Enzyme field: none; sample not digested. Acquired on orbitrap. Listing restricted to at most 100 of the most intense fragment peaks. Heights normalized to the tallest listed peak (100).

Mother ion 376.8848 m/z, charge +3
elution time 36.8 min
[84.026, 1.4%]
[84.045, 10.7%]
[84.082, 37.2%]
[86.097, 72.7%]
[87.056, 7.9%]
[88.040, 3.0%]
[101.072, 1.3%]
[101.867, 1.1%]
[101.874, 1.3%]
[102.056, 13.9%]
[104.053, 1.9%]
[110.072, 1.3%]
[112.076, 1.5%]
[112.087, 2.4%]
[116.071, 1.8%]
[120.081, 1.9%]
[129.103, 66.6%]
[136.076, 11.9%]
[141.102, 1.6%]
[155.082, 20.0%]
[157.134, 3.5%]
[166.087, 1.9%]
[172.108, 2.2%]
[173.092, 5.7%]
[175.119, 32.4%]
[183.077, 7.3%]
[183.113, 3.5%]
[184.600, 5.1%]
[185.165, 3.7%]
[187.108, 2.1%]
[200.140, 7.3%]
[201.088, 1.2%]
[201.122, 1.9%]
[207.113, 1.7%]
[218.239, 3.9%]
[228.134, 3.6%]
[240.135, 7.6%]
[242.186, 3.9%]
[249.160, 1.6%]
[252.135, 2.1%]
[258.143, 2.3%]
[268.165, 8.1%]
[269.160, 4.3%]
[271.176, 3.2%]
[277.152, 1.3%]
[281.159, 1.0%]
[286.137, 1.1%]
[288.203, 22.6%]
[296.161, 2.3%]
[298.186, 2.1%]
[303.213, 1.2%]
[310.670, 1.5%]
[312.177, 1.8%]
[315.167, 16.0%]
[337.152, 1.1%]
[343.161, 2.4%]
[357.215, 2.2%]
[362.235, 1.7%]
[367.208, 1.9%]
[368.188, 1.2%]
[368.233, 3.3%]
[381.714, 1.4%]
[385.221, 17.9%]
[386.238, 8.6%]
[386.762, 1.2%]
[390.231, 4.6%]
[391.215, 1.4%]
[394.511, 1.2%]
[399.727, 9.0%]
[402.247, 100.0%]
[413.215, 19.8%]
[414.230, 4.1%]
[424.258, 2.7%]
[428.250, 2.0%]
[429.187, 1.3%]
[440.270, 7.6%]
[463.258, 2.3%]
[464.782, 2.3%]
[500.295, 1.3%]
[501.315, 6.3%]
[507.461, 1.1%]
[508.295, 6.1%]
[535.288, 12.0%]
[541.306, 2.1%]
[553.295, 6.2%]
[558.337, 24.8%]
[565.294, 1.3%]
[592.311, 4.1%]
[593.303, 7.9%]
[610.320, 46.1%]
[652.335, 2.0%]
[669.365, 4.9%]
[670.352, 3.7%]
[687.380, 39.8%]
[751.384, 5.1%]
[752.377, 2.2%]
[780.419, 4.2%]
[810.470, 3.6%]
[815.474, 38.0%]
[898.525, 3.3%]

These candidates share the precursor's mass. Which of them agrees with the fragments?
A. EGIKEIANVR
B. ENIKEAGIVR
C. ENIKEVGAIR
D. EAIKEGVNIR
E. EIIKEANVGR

The peptide is EAIKEGVNIR (D). The number of matched b and y ions is 3 for A, 2 for B, 3 for C, 9 for D and 3 for E.

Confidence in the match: confident
Marked peaks:
m/z 175.119: y1
m/z 288.203: y2
m/z 402.247: y3
m/z 501.315: y4
m/z 558.337: y5
m/z 687.380: y6
m/z 815.474: y7
m/z 464.782: y8^2
m/z 201.088: b2
m/z 271.176: y2-17
m/z 385.221: y3-17
m/z 541.306: y5-17
m/z 669.365: y6-18
m/z 670.352: y6-17
m/z 399.727: y7-17^2
m/z 183.077: b2-18
m/z 296.161: b3-18
m/z 424.258: b4-18
m/z 553.295: b5-18
m/z 277.152: b5-18^2
m/z 610.320: b6-18
m/z 102.056: a1
m/z 173.092: a2
m/z 200.140: internal-NI-28
m/z 228.134: internal-NI
m/z 240.135: internal-KE-18
m/z 242.186: internal-IK
m/z 258.143: internal-KE
m/z 315.167: internal-KEG
m/z 428.250: internal-IKEG
m/z 84.045: immonium E-18
m/z 84.082: immonium K-17
m/z 86.097: immonium L/I
m/z 87.056: immonium N
m/z 112.087: immonium R-17